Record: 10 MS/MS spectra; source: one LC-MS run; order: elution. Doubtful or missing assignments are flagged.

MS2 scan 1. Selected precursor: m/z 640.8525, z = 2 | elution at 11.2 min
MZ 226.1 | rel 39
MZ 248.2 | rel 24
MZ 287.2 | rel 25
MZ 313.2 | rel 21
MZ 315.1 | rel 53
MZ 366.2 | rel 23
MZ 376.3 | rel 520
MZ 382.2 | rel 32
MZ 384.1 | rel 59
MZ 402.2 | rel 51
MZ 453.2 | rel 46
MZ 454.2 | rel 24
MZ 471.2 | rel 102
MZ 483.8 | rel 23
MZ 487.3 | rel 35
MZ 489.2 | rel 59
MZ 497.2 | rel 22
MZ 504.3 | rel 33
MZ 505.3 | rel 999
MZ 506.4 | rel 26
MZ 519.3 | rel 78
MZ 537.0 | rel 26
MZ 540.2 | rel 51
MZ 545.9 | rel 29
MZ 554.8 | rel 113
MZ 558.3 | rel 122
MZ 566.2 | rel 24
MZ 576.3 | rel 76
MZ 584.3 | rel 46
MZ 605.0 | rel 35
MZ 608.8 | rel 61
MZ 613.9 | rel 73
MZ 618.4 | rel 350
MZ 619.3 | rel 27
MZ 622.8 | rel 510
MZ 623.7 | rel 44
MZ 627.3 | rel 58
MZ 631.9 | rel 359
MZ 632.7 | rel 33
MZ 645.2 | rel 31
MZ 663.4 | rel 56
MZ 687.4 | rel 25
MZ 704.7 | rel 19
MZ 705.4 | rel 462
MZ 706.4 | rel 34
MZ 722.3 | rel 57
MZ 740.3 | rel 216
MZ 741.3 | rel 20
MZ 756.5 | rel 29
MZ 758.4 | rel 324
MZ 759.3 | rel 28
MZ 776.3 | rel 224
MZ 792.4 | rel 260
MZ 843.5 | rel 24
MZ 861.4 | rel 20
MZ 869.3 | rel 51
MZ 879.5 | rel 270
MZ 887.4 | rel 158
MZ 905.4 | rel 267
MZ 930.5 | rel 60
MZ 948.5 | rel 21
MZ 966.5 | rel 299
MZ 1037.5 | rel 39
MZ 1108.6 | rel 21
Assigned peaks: nothing assigned
Matches: no confident match

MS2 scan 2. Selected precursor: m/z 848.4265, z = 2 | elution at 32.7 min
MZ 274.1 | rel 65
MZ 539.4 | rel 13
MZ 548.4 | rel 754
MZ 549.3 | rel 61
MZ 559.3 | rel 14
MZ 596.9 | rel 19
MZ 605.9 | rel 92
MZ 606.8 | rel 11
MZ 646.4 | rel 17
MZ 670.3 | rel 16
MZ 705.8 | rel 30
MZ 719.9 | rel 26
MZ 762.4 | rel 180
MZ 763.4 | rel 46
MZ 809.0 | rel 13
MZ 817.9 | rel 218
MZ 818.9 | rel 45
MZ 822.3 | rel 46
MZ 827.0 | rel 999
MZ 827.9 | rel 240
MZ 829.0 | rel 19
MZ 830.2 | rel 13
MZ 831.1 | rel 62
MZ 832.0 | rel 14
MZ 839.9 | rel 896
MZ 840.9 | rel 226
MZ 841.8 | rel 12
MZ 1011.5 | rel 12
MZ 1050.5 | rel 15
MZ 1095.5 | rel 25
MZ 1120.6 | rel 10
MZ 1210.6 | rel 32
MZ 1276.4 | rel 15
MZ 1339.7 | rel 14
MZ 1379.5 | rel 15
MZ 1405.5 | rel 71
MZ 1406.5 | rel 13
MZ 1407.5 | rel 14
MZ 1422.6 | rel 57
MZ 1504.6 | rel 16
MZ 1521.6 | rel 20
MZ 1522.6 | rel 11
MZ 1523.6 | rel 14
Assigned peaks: nothing assigned
Matches: none found

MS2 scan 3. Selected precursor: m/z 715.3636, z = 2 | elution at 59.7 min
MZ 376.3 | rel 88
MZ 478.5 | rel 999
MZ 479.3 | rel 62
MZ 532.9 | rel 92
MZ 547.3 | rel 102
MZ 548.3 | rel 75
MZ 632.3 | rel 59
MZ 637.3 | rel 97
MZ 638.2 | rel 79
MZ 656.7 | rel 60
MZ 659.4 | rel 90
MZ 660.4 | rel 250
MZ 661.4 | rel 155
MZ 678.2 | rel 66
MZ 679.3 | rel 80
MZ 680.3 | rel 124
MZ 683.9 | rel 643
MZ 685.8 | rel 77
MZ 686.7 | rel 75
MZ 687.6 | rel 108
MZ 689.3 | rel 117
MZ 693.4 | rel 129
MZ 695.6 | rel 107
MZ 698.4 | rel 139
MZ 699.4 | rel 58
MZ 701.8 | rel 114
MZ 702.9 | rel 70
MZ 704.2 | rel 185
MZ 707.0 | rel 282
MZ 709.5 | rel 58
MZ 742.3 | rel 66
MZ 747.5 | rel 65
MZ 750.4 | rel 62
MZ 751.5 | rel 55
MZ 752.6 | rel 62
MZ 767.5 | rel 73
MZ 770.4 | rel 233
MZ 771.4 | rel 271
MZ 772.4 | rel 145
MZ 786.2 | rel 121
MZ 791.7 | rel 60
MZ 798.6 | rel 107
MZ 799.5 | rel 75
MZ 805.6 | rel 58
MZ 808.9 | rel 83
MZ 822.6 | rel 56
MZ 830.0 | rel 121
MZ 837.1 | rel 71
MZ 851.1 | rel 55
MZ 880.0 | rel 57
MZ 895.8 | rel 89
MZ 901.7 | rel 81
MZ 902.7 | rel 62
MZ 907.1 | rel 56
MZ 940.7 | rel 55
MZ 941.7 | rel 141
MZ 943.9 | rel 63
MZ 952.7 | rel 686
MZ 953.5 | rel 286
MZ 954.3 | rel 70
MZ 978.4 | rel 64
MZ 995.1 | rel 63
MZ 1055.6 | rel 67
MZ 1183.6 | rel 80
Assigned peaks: nothing assigned
Matches: none found

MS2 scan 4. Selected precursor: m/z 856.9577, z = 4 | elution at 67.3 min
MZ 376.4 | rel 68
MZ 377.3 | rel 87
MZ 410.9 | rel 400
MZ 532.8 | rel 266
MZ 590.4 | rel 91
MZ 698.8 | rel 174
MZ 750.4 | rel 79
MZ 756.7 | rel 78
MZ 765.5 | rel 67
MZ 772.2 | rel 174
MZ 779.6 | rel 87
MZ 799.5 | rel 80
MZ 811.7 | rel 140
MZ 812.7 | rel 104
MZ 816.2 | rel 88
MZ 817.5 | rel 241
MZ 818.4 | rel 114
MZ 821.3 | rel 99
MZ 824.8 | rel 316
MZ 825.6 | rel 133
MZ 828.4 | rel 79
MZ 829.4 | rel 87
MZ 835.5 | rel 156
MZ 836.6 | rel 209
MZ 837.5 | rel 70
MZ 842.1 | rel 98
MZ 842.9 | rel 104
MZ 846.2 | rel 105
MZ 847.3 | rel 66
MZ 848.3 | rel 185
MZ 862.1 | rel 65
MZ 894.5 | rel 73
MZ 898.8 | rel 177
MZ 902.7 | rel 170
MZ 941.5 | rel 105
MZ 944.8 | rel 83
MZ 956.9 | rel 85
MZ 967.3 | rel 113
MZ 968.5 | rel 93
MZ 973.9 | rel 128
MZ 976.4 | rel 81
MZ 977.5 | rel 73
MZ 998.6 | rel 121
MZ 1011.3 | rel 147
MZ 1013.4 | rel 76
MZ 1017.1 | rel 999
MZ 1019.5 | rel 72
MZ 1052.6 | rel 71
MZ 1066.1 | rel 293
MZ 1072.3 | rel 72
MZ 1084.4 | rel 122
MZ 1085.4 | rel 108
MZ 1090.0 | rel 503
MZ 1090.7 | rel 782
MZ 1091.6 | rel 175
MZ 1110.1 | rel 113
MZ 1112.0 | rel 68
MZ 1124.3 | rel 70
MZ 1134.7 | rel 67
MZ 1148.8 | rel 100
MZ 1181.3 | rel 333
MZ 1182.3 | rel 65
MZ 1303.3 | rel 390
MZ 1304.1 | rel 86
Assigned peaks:
- y1, 376.4
- y3 2+, 410.9
- y5 2+, 532.8
- y6 2+, 590.4
- y10 2+, 811.7
- y13 2+, 1112.0
- y14 3+, 779.6
- y17 3+, 898.8
- y20 3+, 1017.1
- b1, 377.3
- b6, 976.4
- b11 2+, 902.7
- b12 2+, 967.3
- b16 2+, 1181.3
- b18 2+, 1303.3
- b5-H2O, 829.4
Matches: {"[TMT6plex]-FPEEDEILEK[TMT6plex]DEALEDEDSK[TMT6plex]K[TMT6plex]": 0.95}
Molecular formula: C139[13C]16H246N28[15N]4O53; Monoisotopic mass: 3423.7956 Da; Error: +1.8 ppm; Bonds covered: 11 of 20; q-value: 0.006; Protein match: Eukaryotic translation initiation factor 2 subunit 2 (Eif2s2, Q99L45); Location: 133-153

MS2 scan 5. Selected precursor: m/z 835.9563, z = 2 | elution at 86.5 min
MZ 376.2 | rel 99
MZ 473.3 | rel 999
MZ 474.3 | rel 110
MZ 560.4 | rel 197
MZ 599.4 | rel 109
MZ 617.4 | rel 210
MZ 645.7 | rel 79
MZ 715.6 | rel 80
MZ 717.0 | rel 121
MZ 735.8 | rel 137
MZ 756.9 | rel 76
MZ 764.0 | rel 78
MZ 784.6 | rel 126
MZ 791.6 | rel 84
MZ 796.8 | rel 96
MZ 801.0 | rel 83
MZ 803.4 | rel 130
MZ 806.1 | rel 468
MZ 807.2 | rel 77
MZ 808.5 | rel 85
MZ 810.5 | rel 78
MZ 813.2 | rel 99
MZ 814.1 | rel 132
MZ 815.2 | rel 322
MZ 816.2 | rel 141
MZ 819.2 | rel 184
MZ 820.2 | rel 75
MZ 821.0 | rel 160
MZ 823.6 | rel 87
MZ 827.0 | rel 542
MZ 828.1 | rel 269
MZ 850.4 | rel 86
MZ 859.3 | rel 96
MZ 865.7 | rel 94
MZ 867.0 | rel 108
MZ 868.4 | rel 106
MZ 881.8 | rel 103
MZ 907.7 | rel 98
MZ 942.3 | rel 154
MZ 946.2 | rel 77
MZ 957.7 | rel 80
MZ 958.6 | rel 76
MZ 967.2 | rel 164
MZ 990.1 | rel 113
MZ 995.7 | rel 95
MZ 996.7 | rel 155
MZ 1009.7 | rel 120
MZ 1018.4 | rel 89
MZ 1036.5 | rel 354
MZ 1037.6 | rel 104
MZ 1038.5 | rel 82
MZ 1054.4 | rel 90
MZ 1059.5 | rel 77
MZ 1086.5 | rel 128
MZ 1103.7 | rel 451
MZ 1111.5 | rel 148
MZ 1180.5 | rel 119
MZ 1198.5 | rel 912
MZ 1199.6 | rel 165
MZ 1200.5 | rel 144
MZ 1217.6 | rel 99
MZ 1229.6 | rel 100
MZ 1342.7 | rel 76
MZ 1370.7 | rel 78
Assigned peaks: nothing assigned
Matches: not identified

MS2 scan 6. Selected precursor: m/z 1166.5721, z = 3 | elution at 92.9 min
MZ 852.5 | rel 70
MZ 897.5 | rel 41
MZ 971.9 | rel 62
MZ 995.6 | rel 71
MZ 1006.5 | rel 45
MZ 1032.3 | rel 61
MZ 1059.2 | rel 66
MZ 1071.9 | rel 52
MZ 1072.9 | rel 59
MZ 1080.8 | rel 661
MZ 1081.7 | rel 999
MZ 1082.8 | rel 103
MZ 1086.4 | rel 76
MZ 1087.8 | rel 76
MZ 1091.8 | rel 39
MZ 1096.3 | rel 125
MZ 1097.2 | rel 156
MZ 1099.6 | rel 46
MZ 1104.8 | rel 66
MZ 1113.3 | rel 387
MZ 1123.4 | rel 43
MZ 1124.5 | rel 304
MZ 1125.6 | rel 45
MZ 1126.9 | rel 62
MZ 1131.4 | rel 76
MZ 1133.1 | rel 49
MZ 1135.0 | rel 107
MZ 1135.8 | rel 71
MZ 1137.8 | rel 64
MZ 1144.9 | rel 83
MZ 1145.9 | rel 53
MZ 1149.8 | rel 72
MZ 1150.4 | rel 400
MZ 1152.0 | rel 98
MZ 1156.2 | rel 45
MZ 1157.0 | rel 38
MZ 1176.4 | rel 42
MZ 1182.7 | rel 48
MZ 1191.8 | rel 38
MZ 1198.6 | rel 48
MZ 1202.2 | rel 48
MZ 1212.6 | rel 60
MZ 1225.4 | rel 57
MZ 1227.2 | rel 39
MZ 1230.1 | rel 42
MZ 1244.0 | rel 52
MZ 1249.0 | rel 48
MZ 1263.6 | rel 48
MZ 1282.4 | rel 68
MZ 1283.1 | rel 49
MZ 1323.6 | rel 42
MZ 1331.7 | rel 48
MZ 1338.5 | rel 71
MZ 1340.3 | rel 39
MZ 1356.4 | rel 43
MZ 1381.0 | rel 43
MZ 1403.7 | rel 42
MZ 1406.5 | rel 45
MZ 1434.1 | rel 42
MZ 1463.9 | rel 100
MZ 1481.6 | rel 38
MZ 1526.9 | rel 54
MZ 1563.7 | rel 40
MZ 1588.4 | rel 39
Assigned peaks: nothing assigned
Matches: no peptide assigned

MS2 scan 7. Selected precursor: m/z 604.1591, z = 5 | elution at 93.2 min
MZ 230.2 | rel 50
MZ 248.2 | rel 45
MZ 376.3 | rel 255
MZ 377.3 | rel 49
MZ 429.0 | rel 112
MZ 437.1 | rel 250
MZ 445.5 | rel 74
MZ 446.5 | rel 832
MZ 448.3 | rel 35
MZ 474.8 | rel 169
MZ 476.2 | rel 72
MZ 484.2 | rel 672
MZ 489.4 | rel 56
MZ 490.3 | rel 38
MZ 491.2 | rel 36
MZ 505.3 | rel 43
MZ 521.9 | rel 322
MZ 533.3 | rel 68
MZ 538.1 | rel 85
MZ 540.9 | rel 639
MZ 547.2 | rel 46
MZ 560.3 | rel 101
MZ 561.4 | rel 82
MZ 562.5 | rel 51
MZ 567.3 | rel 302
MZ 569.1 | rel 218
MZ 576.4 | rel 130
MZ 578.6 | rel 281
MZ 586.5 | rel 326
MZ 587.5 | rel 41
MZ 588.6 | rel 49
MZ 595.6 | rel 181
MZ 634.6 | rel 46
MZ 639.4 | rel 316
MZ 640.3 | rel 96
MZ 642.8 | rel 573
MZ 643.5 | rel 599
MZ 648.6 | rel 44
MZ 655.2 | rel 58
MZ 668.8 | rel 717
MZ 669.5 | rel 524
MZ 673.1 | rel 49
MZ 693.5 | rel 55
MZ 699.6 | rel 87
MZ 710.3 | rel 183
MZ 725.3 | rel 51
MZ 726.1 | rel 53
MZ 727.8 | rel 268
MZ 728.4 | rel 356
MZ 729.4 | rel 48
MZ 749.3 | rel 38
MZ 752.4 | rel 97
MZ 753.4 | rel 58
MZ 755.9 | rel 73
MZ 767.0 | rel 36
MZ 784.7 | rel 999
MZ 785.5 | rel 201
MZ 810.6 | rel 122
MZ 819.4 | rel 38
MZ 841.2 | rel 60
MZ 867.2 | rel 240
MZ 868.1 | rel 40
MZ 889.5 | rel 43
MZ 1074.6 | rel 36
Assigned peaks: nothing assigned
Matches: no peptide assigned

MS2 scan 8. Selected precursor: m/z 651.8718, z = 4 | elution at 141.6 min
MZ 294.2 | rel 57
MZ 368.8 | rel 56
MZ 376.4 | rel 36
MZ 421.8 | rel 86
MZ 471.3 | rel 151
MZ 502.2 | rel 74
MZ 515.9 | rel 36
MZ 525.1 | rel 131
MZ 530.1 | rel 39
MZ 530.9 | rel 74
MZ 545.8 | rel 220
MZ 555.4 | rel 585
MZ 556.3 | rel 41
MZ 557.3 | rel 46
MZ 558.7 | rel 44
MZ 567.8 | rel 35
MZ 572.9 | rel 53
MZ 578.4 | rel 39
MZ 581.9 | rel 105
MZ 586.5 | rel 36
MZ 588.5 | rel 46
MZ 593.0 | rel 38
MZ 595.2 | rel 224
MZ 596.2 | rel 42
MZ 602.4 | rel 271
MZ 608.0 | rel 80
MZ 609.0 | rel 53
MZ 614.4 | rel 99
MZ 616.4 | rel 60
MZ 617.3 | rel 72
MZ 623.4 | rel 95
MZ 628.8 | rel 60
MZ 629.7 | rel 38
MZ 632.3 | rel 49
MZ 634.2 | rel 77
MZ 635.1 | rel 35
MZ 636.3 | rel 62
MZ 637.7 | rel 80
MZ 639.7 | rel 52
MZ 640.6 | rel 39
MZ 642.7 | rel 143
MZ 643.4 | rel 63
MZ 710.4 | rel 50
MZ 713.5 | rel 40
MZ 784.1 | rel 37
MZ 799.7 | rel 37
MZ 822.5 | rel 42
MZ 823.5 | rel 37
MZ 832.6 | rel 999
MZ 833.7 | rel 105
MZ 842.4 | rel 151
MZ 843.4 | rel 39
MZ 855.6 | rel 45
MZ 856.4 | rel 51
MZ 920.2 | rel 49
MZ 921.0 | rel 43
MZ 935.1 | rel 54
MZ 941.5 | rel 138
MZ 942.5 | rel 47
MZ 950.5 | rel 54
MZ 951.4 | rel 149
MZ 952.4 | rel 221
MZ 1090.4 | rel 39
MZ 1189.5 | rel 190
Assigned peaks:
- y1, 376.4
- y8 2+, 581.9
- y10 2+, 710.4
- y11 2+, 784.1
- y12 2+, 832.6
- y12 3+, 555.4
- b5, 713.5
- b6, 842.4
- b6 2+, 421.8
- b7, 941.5
- b7 2+, 471.3
- b15 2+, 935.1
- b6 isotope, 843.4
- b7 isotope, 942.5
Matches: {"[TMT6plex]-SVPAEEVPFWADVVLGFRK[TMT6plex]": 0.95}
Molecular formula: C118[13C]8H192N26[15N]2O31; Monoisotopic mass: 2603.4517 Da; Error: +2.4 ppm; Bonds covered: 8 of 18; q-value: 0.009; Protein match: D-aspartate oxidase (Ddo, Q922Z0); Location: 100-118

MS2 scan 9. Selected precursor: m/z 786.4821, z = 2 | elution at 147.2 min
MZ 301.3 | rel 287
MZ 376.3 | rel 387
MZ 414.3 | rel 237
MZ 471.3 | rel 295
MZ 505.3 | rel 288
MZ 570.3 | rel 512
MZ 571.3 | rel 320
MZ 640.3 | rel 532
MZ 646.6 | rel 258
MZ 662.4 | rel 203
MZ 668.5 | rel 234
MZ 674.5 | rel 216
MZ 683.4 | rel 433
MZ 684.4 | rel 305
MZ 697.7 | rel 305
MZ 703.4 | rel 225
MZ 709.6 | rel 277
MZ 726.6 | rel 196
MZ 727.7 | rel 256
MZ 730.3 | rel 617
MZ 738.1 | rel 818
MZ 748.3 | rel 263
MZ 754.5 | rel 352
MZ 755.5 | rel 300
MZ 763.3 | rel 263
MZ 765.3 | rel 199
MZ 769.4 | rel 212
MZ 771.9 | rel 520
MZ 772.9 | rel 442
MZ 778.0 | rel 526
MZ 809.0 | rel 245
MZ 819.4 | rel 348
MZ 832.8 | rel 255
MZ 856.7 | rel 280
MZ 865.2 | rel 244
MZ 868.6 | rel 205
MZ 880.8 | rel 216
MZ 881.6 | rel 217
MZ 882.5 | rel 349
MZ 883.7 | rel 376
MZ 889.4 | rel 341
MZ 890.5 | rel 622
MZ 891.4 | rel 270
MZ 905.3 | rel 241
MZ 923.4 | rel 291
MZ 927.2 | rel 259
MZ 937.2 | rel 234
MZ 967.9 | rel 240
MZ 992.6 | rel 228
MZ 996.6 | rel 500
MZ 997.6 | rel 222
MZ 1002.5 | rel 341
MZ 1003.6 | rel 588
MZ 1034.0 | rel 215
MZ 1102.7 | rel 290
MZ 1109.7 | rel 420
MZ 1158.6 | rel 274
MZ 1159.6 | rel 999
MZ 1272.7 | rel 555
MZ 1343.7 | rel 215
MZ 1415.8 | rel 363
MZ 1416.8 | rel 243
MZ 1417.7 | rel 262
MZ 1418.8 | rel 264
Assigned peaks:
- y5, 674.5
- y7, 889.4
- y8, 1002.5
- y10, 1158.6
- b1, 301.3
- b2, 414.3
- b3, 471.3
- b4, 570.3
- b5, 683.4
Matches: {"[TMT6plex]-ALGVLSQLIWSR": 0.45}

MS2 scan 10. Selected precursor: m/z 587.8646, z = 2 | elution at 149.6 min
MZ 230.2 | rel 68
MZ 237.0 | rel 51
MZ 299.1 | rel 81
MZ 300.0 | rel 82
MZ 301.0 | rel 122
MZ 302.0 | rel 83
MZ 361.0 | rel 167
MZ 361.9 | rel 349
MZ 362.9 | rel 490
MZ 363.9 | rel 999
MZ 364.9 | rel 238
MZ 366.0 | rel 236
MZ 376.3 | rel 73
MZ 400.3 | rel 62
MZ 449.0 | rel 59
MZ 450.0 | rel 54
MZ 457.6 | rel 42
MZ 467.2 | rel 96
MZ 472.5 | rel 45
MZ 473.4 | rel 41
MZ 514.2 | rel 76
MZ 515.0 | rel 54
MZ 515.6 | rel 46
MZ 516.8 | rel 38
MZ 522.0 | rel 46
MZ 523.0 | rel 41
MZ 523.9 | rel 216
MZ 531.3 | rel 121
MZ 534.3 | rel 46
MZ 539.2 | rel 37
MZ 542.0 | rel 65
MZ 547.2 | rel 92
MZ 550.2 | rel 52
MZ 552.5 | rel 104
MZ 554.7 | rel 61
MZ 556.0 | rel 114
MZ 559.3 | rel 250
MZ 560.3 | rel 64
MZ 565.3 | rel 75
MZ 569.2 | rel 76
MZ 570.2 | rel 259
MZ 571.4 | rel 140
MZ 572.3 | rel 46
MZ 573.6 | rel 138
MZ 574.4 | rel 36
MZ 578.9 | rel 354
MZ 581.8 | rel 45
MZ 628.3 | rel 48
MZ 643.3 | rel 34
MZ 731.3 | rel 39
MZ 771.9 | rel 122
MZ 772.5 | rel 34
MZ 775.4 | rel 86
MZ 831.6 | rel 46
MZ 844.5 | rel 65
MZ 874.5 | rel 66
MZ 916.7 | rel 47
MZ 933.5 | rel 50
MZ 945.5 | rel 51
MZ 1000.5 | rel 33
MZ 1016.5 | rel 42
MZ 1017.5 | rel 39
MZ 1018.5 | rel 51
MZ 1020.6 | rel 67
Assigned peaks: nothing assigned
Matches: no confident match

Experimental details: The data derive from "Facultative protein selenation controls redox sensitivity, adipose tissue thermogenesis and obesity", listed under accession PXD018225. The sample was sourced from Mus musculus. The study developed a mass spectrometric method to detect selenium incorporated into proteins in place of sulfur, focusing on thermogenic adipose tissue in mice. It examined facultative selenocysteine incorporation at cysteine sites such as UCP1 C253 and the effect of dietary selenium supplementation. Tissue homogenized with TCEP and iodoacetamide or NEM alkylation, LysC/trypsin digestion, C18 SPE; nanoLC C18 180 min gradient, data-dependent MS/MS on Orbitrap (Fusion/Velos), some experiments with TMT SPS-MS3 quantitation. The protein sample was treated with trypsin for digestion. Instrument: LTQ Orbitrap Velos; fragmentation: CID. Fragment tolerance: 0.5 m/z.